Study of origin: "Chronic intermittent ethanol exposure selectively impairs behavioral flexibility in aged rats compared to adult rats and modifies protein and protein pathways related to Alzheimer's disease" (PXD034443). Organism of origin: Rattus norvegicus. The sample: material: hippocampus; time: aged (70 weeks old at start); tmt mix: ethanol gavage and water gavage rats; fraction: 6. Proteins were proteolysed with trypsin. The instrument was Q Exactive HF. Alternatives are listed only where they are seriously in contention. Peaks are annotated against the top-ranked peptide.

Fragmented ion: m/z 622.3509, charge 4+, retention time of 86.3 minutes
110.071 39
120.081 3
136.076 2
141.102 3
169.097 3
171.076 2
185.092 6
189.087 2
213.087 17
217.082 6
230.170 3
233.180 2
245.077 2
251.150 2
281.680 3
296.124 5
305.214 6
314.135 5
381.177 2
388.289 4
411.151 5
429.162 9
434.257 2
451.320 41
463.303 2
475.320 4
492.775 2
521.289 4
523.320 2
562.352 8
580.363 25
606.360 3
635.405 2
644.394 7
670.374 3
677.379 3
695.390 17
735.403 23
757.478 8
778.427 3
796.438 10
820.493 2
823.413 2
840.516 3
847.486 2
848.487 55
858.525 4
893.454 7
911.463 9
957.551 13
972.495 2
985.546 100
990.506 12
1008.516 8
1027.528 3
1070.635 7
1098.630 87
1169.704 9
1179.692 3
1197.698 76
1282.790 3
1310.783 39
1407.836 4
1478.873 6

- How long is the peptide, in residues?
  The peptide is 17 residues long.

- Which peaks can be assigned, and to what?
  451.320 is y1 +K(+304.21) | 580.363 is y2 +E | 695.390 is y3 +D | 796.438 is y4 +T | 911.463 is y5 +D | 1008.516 is y6 +P | 475.320 is b2 +(+304.21)-GL | 606.360 is b3 +M | 735.403 is b4 +E | 848.487 is b5 +L | 985.546 is b6 +H | 1098.630 is b7 +L | 1197.698 is b8 +V | 1310.783 is b9 +L | 1407.836 is b10 +P | 1478.873 is b11 +A | 562.352 is y2-H2O | 281.680 is y2-H2O++ | 677.379 is y3-H2O | 778.427 is y4-H2O | 893.454 is y5-H2O | 990.506 is y6-H2O | 1179.692 is b8-H2O | 820.493 is a5 | 957.551 is a6 | 1070.635 is a7 | 1169.704 is a8 | 1282.790 is a9 | 141.102 is int(PA-CO) | 169.097 is int(PA) | 185.092 is int(PD-CO) | 189.087 is int(DT-CO) | 213.087 is int(PD) | 217.082 is int(DT) | 245.077 is int(DE) | 251.150 is int(LH) | 296.124 is int(PDT-H2O) | 314.135 is int(PDT) | 381.177 is int(PAPD) | 429.162 is int(PDTD) | 463.303 is int(LHLV) | 110.071 is Imm-H | 305.214 is tag ion

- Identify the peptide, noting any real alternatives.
  (+304.21)-GLMELHLVLPAPDTDEK(+304.21)
P(correct): 0.99

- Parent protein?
  Stalled ribosome sensor GCN1 (Gcn1, F1LRI5), residues 1105 to 1121; number of other genes with the same peptide: 1.

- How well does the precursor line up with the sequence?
  The calculated m/z equals 622.3510; accordingly, the error equals -0.1 ppm.